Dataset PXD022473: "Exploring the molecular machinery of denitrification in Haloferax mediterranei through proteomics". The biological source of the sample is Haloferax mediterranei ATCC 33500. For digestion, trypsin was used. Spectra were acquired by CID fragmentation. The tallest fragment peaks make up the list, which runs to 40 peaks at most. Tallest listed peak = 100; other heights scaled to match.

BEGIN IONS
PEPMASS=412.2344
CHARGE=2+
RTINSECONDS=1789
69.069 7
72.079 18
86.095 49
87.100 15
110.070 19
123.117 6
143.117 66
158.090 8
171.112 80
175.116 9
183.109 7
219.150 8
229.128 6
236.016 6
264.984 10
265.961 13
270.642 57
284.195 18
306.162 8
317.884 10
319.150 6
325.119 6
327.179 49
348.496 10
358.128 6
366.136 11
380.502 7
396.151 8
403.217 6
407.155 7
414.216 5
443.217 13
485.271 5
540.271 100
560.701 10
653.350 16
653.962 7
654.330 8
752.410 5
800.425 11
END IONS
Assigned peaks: y1 +R (175.116) | y2 +M (306.162) | y3 +H (443.217) | y4 +P (540.271) | y4 2+ (270.642) | y5 +L (653.350) | y5 2+ (327.179) | y6 +V (752.410) | b2 +AV (171.112) | b3 +L (284.195) | y1-NH3 (158.090) | a2 (143.117) | immonium V (72.079) | immonium L/I (86.095) | immonium H (110.070)
Likeliest peptide: AVLPHMR (secure)
Explained intensity: 72%; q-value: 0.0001; Species: Haloferax mediterranei; Precursor neutral mass: 822.454 Da